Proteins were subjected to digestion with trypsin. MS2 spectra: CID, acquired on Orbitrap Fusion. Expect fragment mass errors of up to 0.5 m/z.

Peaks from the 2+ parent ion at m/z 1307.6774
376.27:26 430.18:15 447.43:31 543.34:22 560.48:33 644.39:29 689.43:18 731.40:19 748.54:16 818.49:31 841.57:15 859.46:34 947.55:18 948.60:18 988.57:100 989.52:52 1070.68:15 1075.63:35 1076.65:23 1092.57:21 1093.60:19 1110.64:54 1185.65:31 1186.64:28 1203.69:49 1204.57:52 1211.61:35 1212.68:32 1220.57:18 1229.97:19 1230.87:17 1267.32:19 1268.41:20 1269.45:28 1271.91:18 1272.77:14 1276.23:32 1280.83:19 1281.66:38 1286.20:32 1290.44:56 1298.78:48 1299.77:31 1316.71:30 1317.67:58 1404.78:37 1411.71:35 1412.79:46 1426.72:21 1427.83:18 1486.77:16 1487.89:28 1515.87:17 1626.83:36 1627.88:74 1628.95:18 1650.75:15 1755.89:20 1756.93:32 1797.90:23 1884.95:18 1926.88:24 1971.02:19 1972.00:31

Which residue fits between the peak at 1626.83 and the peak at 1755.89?
A residue mass of 129.04, that of glutamate (E), matches the observed gap of 129.06.

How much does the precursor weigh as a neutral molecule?
The value is 2613.340 Da, the product of (m/z − 1.00728) and 2.

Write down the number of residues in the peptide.
Peptide length = 19 residues.

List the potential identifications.
(tmt)-AELTSQESQISTYEEELAK(tmt) 99%

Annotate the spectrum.
376.27 -> y1, 447.43 -> y2, 560.48 -> y3, 689.43 -> y4, 818.49 -> y5, 947.55 -> y6, 1110.64 -> y7, 1211.61 -> y8, 1411.71 -> y10, 1626.83 -> y12, 1755.89 -> y13, 1971.02 -> y15, 430.18 -> b2, 543.34 -> b3, 644.39 -> b4, 731.40 -> b5, 859.46 -> b6, 988.57 -> b7, 1075.63 -> b8, 1203.69 -> b9, 1316.71 -> b10, 1092.57 -> y7-H2O, 1280.83 -> y9-H2O, 841.57 -> b6-H2O, 1185.65 -> b9-H2O, 1486.77 -> b12-H2O, 1487.89 -> b12-NH3, 1650.75 -> b13-NH3, 989.52 -> b7 13C, 1076.65 -> b8 13C, 1212.68 -> y8 13C

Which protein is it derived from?
Epidermal growth factor receptor substrate 15 (EPS15, P42566), residues 431 to 449.